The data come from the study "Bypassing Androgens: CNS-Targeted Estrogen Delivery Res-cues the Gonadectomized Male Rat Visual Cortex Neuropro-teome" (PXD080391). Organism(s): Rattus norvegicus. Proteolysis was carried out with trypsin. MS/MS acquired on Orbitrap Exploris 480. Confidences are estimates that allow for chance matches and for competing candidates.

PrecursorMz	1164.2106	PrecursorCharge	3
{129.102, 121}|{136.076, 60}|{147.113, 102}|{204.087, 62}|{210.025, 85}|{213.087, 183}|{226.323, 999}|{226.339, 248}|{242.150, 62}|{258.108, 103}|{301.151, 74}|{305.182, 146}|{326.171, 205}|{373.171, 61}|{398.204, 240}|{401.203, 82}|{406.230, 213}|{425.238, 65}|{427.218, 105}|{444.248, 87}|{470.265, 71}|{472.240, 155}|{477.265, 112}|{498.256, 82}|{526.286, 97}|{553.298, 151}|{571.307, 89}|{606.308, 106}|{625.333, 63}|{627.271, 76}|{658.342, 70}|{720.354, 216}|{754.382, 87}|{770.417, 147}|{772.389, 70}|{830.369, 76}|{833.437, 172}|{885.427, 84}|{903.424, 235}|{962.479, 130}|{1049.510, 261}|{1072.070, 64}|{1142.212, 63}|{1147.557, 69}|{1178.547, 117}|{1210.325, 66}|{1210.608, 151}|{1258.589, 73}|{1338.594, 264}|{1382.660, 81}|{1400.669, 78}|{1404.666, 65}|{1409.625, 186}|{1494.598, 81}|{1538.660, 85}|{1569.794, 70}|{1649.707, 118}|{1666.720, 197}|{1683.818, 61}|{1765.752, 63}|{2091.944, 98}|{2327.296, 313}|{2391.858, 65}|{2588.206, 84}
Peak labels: 129.102 (y1-18); 147.113 (y1); 213.087 (int PD); 242.150 (int AAV); 258.108 (int QE); 301.151 (int VSN); 305.182 (y3); 326.171 (int PDL); 373.171 (int TEAA); 401.203 (b4); 406.230 (y4); 425.238 (int PDLV); 427.218 (int LTPD); 444.248 (a5); 470.265 (int LVQE); 472.240 (b5); 477.265 (y5); 498.256 (int PEGLT); 553.298 (b6-18); 571.307 (b6); 606.308 (y6); 658.342 (b7); 720.354 (y7); 754.382 (b8-18); 772.389 (b8); 833.437 (y8); 903.424 (b9); 962.479 (y9); 1049.510 (y10); 1178.547 (y11); 1338.594 (y12); 1382.660 (b14-18); 1400.669 (b14); 1409.625 (y13); 1538.660 (y14); 1649.707 (y15-17); 1666.720 (y15); 2588.206 (y24)
Peptide: VTEAAVSNMPEGLTPDLVQEAC(cam)ESELNEATGTK
Confidence in the match: 99%
Competing matches: none in contention
Formula: C144H236N38O58S2
Theoretical neutral mass: 3489.6127 Da
Precursor error: -0.8 ppm
Matched intensity: 58%
Cleavages seen: 21 of 32
Protein: Reticulon-4 (Rtn4, Q9JK11)
Protein positions: 515-547
Taxon: Rattus norvegicus
Neutral mass: 3489.610 Da
Residues whose order the peaks leave open: V1-A4, P10-T14, P15-V18, G31-T32